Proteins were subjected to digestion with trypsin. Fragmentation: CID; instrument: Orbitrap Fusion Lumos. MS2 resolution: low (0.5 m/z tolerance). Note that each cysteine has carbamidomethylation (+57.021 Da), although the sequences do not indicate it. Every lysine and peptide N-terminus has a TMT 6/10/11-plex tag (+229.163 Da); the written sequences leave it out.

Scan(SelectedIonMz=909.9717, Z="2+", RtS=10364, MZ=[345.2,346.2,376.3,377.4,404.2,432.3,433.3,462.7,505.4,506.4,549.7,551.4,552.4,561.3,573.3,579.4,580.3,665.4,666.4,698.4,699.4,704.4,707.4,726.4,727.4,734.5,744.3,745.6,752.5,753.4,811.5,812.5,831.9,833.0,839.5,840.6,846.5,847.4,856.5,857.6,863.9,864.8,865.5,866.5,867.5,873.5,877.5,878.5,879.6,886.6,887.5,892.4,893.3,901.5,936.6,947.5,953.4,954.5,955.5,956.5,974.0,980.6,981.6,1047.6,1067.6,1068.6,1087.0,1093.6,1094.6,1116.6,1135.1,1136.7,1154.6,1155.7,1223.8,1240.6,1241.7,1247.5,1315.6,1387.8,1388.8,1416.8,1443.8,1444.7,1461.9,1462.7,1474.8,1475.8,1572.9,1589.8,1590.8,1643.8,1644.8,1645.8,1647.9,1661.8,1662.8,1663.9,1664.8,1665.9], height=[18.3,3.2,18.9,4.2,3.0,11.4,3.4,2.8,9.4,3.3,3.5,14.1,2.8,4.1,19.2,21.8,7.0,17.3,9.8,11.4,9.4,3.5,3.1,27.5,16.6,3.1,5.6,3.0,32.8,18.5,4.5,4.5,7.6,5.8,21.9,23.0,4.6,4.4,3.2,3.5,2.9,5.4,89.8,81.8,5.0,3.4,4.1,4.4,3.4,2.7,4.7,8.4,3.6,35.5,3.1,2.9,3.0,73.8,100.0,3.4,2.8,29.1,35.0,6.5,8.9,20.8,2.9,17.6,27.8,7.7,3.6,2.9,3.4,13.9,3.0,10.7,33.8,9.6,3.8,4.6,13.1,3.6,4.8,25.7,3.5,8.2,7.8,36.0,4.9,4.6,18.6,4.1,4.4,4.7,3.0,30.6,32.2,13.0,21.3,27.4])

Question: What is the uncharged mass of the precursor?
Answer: 1817.929 Da, which is the difference m/z − 1.00728 multiplied by 2.

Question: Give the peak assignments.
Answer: y5 865.5; b6 954.5; y4 752.5; y6 980.6; b4 726.4; b5 839.5; b3 579.4; y1 376.3; y4 iso1 753.4; b1 345.2; y7 1093.6; y3 665.4; b4 iso1 727.4; a3 551.4; a4 698.4; b2 432.3; y8 1240.6; y3 iso1 666.4; y2 505.4; b7 1067.6; y10 1474.8; b3 iso1 580.3; b10 1443.8; y9 1387.8; a5 811.5; y1 iso1 377.4; b3-H2O 561.3; b8 1154.6; y2 iso1 506.4; y4-H2O 734.5; b6-H2O 936.6; a2 404.2; b8-H2O 1136.7

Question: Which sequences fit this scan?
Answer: DSFFLDLSCEK
Confidence in the match: confident
Alternative assignments: nothing close

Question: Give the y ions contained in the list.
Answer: y1, y2, y3, y4, y5, y6, y7, y8, y9 and y10.

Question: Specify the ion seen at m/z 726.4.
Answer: m/z 726.4, ion b4, the first 4 residues (DSFF), charge 1+.